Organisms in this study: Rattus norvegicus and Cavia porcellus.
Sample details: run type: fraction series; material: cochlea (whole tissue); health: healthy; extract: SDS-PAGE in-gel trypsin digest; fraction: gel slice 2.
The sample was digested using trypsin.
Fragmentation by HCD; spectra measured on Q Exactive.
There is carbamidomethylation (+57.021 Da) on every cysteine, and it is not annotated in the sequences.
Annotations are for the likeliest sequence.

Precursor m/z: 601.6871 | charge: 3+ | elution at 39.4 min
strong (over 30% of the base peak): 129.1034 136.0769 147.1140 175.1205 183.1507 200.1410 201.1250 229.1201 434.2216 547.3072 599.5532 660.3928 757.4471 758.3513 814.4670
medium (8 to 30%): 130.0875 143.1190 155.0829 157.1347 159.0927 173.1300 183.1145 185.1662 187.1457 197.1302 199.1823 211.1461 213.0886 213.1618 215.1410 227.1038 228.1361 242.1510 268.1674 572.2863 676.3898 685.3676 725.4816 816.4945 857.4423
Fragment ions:
- 136.0769: Y immonium
- 175.1205: y1
- 211.1461: b2-NH3
- 268.1674: int IGP
- 434.2216: y3
- 547.3072: y4
- 660.3928: y5
- 757.4471: y6
- 814.4670: y7
First choice: VKDLYSGLIGPLIVCR
Reliability: very likely
Modifications: only the fixed ones; Monoisotopic mass: 1802.0124 Da; Mass error: +15.0 ppm; Neutral mass: 1802.039 Da; Order taken from the database: V1-I9, V14-C15